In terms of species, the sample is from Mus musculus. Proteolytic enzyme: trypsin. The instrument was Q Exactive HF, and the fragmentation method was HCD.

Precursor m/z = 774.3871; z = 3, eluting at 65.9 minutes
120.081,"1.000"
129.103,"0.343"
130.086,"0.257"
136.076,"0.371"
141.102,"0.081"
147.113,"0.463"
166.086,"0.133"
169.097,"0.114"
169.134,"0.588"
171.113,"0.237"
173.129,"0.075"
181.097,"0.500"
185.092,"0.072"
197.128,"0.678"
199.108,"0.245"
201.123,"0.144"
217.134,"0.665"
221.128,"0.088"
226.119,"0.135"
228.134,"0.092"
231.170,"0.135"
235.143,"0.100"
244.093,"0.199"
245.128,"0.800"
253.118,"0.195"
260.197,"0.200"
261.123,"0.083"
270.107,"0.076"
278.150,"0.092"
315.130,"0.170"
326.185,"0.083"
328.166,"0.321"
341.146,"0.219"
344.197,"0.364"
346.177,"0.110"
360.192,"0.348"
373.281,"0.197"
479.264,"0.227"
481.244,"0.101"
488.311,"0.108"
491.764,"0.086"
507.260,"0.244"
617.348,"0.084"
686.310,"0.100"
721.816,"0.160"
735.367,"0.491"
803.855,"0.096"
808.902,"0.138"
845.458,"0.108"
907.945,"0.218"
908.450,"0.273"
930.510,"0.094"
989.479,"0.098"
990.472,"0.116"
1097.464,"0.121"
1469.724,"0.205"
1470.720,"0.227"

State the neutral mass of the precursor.
Multiplying (m/z − 1.00728) by 3 gives a neutral mass of 2320.139 Da.

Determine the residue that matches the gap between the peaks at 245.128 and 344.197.
Spacing 99.069 -> valine (V), residue mass 99.068.

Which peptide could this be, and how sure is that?
* FPVYPTFPQDFHEVEDLIK (99%)

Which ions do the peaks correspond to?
{"120.081": "F immonium", "129.103": "y1-H2O+", "130.086": "y1-NH3+", "136.076": "Y immonium", "147.113": "y1+", "169.134": "internal-PV-CO", "171.113": "internal-PT-CO", "181.097": "internal-PT-H2O", "197.128": "internal-PV", "199.108": "internal-PT", "217.134": "a2+", "226.119": "internal-PQ", "244.093": "internal-QD", "245.128": "b2+", "260.197": "y2+", "261.123": "internal-YP", "326.185": "b3-H2O+", "328.166": "internal-PTF-H2O", "341.146": "internal-PQD", "344.197": "b3+", "346.177": "internal-PTF", "360.192": "internal-PVY", "373.281": "y3+", "479.264": "a4+", "488.311": "y4+", "491.764": "y8++", "507.260": "b4+", "617.348": "y5+", "686.310": "internal-PTFPQD", "735.367": "y12++", "808.902": "y13++", "845.458": "y7+", "907.945": "y15++", "908.450": "y15++ iso1", "989.479": "y16++", "1469.724": "y12+", "1470.720": "y12+ iso1"}